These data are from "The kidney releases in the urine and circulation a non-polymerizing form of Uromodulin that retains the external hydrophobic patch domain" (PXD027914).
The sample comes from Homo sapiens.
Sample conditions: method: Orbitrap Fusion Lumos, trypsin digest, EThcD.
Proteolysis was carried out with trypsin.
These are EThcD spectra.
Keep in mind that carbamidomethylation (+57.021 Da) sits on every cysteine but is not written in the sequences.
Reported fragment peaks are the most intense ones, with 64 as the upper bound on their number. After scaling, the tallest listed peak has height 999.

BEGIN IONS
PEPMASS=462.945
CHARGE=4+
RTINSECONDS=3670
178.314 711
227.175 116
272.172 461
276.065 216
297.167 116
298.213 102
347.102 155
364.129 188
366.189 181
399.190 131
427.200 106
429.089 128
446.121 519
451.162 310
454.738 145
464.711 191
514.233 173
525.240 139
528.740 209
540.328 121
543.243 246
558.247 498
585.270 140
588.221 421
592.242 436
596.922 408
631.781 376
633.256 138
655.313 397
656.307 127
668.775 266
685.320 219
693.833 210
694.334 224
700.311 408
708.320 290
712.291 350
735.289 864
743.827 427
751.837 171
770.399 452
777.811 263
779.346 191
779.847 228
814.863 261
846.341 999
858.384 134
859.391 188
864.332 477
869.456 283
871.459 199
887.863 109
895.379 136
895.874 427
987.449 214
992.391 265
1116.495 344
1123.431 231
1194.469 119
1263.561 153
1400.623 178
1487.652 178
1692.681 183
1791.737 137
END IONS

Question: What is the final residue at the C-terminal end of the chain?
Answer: Arginine (R).

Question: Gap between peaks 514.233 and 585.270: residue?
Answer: A residue mass of 71.037, that of alanine (A), matches the observed gap of 71.037.

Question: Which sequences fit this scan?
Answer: DCASHFEQMAAASMHR
Posterior probability: 99%
Also possible: none close

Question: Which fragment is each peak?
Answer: 708.320: y12++, 751.837: y13++, 525.240: y14+++, 427.200: z3+, 514.233: z4+, 585.270: z5+, 656.307: z6+, 858.384: z8+, 558.247: z10++, 631.781: z11++, 700.311: z12++, 743.827: z13++, 779.346: z14++, 276.065: b2+, 347.102: b3+, 364.129: c3+, 451.162: c4+, 588.221: c5+, 735.289: c6+, 864.332: c7+, 992.391: c8+, 1123.431: c9+, 1194.469: c10+, 633.256: c11++, 668.775: c12++, 712.291: c13++, 777.811: c14++, 846.341: c15++, 297.167: z2+H+, 859.391: z8+H+, 987.449: z9+H+, 1116.495: z10+H+, 1263.561: z11+H+, 1400.623: z12+H+, 1487.652: z13+H+, 779.847: z14++ 13C

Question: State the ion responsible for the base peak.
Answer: Assignment for m/z 846.341: c15++, i.e. the first 15 residues (DCASHFEQMAAASMH), charge 2+.

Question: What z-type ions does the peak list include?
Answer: z3, z4, z5, z6, z8, z10, z11, z12, z13 and z14.

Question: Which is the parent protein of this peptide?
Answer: Sulfhydryl oxidase 1 (QSOX1, O00391), residues 451 to 466.